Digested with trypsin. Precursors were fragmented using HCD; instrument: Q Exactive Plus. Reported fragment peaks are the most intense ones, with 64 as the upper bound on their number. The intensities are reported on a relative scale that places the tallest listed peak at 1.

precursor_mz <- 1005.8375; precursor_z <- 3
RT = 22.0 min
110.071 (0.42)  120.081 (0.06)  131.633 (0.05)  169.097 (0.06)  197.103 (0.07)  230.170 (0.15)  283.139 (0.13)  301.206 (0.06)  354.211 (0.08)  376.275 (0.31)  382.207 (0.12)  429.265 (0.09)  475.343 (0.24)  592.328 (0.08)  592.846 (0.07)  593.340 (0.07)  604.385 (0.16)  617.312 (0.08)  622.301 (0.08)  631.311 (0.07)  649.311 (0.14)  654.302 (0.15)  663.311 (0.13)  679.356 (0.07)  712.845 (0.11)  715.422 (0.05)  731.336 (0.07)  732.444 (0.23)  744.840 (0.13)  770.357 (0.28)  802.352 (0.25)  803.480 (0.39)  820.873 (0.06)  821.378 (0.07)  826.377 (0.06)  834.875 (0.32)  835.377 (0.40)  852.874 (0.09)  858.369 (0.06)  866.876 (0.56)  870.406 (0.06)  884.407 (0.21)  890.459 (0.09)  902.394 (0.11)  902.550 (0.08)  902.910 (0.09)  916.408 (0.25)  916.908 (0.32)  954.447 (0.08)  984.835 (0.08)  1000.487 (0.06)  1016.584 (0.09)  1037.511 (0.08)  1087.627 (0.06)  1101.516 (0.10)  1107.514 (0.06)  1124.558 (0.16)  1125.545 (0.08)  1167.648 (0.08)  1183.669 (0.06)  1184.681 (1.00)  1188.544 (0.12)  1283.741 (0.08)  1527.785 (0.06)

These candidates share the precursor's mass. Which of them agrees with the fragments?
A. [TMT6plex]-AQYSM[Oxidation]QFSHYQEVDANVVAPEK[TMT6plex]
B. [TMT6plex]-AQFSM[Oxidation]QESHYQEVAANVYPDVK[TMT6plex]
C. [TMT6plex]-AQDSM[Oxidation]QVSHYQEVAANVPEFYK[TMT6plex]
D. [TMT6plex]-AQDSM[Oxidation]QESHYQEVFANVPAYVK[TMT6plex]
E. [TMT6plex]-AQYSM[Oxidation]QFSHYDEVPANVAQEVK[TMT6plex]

Choice E ([TMT6plex]-AQYSM[Oxidation]QFSHYDEVPANVAQEVK[TMT6plex]). Matched fragment ions of the b and y series: 10 for A, 4 for B, 3 for C, 4 for D and 23 for E.

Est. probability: 99%
Fragment assignments: 110.07 = immonium H, 120.08 = immonium F, 169.10 = internal PA, 230.17 = tag ion, 283.14 = internal PAN, 301.21 = b1, 376.28 = y1, 382.21 = internal VPAN, 429.27 = b2, 475.34 = y2, 592.33 = b3, 592.85 = y9²⁺, 604.39 = y3, 654.30 = b9-H2O²⁺, 663.31 = b9²⁺, 679.36 = b4, 715.42 = y4-NH3, 732.44 = y4, 744.84 = b10²⁺, 802.35 = b11²⁺, 803.48 = y5, 858.37 = b12-NH3²⁺, 866.88 = b12²⁺, 890.46 = b6-CH4SO, 902.55 = y6, 916.41 = b13²⁺, 916.91 = b13²⁺+i, 954.45 = b6, 1016.58 = y7, 1087.63 = y8, 1101.52 = b7, 1124.56 = b8-CH4SO, 1167.65 = y9-NH3, 1184.68 = y9, 1188.54 = b8, 1283.74 = y10